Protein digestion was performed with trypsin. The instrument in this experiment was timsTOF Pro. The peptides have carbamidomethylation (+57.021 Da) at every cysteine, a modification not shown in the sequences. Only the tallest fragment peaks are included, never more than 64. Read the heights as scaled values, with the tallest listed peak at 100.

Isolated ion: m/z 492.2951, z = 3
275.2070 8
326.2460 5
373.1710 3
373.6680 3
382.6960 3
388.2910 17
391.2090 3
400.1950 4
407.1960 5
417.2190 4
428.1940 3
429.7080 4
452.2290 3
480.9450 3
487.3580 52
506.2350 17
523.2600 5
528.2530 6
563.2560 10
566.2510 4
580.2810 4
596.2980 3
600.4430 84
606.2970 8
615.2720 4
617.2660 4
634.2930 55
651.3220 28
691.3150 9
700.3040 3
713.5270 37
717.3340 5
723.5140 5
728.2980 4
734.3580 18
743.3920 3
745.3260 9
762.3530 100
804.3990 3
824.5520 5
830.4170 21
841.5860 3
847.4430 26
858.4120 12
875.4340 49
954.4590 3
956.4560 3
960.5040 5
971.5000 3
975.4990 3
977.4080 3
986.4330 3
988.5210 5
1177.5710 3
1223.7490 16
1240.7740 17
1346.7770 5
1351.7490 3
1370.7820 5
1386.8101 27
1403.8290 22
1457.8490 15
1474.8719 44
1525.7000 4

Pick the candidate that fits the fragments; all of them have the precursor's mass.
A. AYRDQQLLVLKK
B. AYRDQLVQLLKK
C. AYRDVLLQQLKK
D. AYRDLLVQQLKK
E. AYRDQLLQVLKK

Final answer: A, AYRDQQLLVLKK. Number of matched b and y ions: 14 for A, 8 for B, 6 for C, 6 for D and 10 for E.

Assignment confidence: very strong
Peaks accounted for: 275.2070 -> y2 | 388.2910 -> y3 | 487.3580 -> y4 | 600.4430 -> y5 | 713.5270 -> y6 | 841.5860 -> y7 | 1240.7740 -> y10 | 1403.8290 -> y11 | 391.2090 -> b3 | 506.2350 -> b4 | 634.2930 -> b5 | 762.3530 -> b6 | 875.4340 -> b7 | 988.5210 -> b8 | 824.5520 -> y7-17 | 1223.7490 -> y10-17 | 1386.8101 -> y11-17 | 617.2660 -> b5-17 | 745.3260 -> b6-17 | 858.4120 -> b7-17 | 429.7080 -> b7-17^2 | 971.5000 -> b8-17 | 606.2970 -> a5 | 734.3580 -> a6 | 847.4430 -> a7 | 1474.8719 -> parent | 326.2460 -> int LLV | 400.1950 -> int RDQ | 528.2530 -> int RDQQ | 563.2560 -> int YRDQ